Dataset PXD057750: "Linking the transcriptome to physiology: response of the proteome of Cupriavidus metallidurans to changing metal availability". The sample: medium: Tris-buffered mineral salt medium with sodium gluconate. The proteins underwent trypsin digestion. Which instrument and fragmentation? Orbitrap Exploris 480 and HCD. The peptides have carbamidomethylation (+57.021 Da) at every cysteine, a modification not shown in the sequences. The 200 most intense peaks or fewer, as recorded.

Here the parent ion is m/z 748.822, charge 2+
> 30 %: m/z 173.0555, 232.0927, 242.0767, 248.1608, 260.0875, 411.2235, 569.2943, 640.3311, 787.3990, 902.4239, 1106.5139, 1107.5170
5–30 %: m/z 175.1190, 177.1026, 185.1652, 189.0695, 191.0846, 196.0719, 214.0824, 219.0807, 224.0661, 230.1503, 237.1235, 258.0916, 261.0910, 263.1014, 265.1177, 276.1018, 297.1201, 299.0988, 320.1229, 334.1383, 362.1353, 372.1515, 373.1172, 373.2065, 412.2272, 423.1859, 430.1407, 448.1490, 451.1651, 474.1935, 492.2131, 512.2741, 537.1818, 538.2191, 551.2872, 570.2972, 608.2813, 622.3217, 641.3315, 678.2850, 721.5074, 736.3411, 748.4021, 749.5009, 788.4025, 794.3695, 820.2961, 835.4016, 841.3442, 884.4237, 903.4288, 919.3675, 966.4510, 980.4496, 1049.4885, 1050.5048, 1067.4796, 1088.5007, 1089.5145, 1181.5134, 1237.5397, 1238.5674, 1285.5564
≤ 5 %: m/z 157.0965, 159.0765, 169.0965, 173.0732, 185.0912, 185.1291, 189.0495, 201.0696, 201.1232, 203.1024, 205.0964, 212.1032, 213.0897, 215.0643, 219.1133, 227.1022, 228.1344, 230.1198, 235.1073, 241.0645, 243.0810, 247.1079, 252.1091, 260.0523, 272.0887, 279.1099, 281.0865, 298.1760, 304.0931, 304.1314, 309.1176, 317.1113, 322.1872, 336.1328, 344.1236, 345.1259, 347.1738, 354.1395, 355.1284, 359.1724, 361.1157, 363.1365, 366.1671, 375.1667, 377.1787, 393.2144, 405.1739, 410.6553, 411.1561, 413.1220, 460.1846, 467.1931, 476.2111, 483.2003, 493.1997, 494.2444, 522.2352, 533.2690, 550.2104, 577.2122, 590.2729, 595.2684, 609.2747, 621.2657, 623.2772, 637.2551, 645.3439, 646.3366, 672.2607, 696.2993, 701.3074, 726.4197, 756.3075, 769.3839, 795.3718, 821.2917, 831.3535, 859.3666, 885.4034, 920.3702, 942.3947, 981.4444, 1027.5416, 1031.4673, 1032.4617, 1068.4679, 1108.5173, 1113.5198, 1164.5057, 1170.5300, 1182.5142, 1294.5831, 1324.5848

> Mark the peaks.
159.0765 = int. GT; 173.0555 = b2; 177.1026 = int. GF-CO; 189.0695 = int. MG; 191.0846 = int. SM-CO; 201.0696 = int. SM-H2O; 205.0964 = int. GF; 219.0807 = int. SM; 219.1133 = int. FA; 230.1503 = y2-H2O; 232.0927 = a3; 235.1073 = int. FD-CO; 237.1235 = int. TY-CO; 242.0767 = b3-H2O; 243.0810 = b3-H2O iso1; 247.1079 = int. TY-H2O; 248.1608 = y2; 258.0916 = int. GSM-H2O; 260.0875 = b3; 261.0910 = b3 iso1; 263.1014 = int. FD; 265.1177 = int. TY; 276.1018 = int. GSM; 320.1229 = int. GFD; 334.1383 = int. DFA; 366.1671 = int. TYT; 373.1172 = b4-H2O; 377.1787 = int. FAGT; 393.2144 = y3-H2O; 411.2235 = y3; 412.2272 = y3 iso1; 423.1859 = int. GTYT; 430.1407 = b5-H2O; 448.1490 = b5; 451.1651 = int. MGFD; 467.1931 = int. GFDF; 512.2741 = y4; 551.2872 = y5-H2O; 569.2943 = y5; 570.2972 = y5 iso1; 577.2122 = b6-H2O; 622.3217 = y6-H2O; 640.3311 = y6; 641.3315 = y6 iso1; 769.3839 = y7-H2O; 787.3990 = y7; 788.4025 = y7 iso1; 884.4237 = y8-H2O; 885.4034 = y8-NH3; 902.4239 = y8; 903.4288 = y8 iso1; 1032.4617 = y9-NH3; 1049.4885 = y9; 1088.5007 = y10-H2O; 1106.5139 = y10; 1107.5170 = y10 iso1; 1108.5173 = y10 iso2; 1324.5848 = y12

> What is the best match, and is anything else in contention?
DGSMGFDFAGTYTK, probability 0.99
Likely interfering peptide: TTINSWEDVEFR (2+), giving 175.1190 = y1; 203.1024 = b2; 322.1872 = y2; 794.3695 = y6; 980.4496 = y7; 1067.4796 = y8; 1181.5134 = y9